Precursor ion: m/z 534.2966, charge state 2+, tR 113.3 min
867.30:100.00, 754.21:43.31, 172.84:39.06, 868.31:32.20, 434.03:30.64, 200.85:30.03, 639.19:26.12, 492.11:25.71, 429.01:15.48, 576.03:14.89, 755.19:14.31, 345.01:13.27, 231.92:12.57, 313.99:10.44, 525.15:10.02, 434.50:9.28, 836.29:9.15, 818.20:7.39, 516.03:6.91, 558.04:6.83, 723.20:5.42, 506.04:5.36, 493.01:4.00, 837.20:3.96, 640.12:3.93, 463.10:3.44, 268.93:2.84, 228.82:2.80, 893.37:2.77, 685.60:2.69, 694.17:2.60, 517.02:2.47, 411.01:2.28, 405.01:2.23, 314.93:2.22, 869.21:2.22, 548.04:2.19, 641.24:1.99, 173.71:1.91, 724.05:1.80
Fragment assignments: {"y2": 231.92, "y3": 345.01, "y4": 492.11, "y5": 639.19, "y6": 754.21, "y7": 867.30, "y7(2+)": 434.03, "b2": 200.85, "b3": 313.99, "b4": 429.01, "b5": 576.03, "b6": 723.20, "b7": 836.29, "b8": 893.37, "b4-18": 411.01, "b5-18": 558.04, "b7-18": 818.20, "a2": 172.84, "a5": 548.04, "prec-18(2+)": 525.15, "y4 isotope": 493.01, "y5 isotope": 640.12, "b6 isotope": 724.05, "y6 isotope": 755.19, "b7 isotope": 837.20, "y7 isotope": 868.31}
Likeliest peptide: SILDFFLGR - near certain
Monoisotopic mass: 1066.5811 Da
Precursor mass error: -2.3 ppm
Bond coverage: 7 of 8
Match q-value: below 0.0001
Observed mass: 1066.579 Da

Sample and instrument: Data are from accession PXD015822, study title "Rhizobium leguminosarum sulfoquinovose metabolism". The biological source of the sample is Rhizobium cf. leguminosarum. Whole-cell lysates in SDS buffer, acetone precipitation, urea/thiourea resuspension, TCEP reduction, chloroacetamide alkylation, overnight trypsin digestion, C18 StageTip cleanup; label-free DDA on LTQ Orbitrap Elite. Experimental condition: material: whole cell lysate; treatment: sulfoquinovose. The digestion used trypsin. The measurements used LTQ Orbitrap Elite as the mass spectrometer and CID for fragmentation. Fragment m/z values are accurate only to about 0.5.